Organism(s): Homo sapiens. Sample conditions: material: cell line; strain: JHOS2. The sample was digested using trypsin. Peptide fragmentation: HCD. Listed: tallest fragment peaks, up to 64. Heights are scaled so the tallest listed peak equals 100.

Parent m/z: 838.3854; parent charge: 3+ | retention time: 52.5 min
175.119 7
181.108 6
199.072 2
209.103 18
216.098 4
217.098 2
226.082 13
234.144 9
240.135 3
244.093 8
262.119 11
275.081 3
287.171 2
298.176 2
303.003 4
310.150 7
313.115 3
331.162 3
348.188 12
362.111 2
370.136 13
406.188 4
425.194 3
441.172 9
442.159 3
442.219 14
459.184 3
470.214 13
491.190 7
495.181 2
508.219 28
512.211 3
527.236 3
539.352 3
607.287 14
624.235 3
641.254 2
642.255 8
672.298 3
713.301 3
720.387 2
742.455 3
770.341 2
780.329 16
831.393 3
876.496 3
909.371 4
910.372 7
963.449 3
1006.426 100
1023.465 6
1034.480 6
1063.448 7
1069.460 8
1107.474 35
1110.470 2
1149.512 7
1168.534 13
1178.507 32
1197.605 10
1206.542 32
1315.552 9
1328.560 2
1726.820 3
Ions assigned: 175.119 [y1] | 181.108 [int. HA-28] | 209.103 [int. HA] | 216.098 [a2] | 226.082 [b2-18] | 244.093 [b2] | 298.176 [int. PVT] | 310.150 [int. HAT] | 313.115 [b3-18] | 370.136 [b4-18] | 406.188 [y3] | 441.172 [b5-18] | 442.159 [b5-17] | 459.184 [b5] | 512.211 [b6-18] | 641.254 [b7-18] | 642.255 [b7-18 isotope] | 770.341 [b8-17] | 780.329 [y7] | 909.371 [y8] | 910.372 [y8 isotope] | 1006.426 [y9] | 1107.474 [y10] | 1178.507 [y11] | 1197.605 [b12]
Likeliest peptide: ENSGAAEKPVTIHATPEGTSEAC[+57.0215]R via the M+1 peak
Probability: 90%
Bonds covered: 10 of 23
From protein: Insulin-like growth factor 2 mRNA-binding protein 2 (IGF2BP2, Q9Y6M1)
Species: Homo sapiens
Residues the ladder does not order: E1-N2, S3-A5, A6-I12, G18-E21, A22-C23